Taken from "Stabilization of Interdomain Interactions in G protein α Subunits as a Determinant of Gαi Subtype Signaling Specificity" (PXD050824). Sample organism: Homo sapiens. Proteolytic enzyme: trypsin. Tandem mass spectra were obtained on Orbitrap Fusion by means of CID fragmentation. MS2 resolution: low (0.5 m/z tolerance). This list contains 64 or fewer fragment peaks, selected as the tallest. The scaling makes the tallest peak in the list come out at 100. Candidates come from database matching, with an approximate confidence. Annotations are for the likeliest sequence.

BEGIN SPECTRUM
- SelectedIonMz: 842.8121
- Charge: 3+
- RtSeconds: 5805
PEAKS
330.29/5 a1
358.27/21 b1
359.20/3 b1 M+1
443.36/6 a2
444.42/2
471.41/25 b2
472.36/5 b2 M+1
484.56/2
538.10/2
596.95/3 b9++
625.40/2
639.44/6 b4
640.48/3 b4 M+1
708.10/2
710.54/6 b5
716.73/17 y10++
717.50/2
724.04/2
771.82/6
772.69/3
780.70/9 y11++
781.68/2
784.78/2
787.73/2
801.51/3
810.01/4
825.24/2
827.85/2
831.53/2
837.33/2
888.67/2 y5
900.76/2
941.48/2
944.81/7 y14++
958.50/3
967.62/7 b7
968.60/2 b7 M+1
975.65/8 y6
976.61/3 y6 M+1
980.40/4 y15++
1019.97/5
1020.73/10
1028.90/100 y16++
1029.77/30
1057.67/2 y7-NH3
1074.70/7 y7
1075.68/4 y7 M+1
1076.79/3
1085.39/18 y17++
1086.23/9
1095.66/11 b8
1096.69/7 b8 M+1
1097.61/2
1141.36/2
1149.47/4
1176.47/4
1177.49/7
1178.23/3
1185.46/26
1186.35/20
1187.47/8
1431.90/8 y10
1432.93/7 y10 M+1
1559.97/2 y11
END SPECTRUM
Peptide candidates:
- (tmt)-QIPAAQEQPFIVSNQNK(tmt)R (prob. 99%)
Elemental formula: C106[13C]8H186N30[15N]2O32
Theoretical neutral mass: 2525.4120 Da
Matched intensity: 63%
Bonds covered: 11 of 17
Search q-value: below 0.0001
Residues the ladder does not order: Q6-E7, F10-I11, N14-R18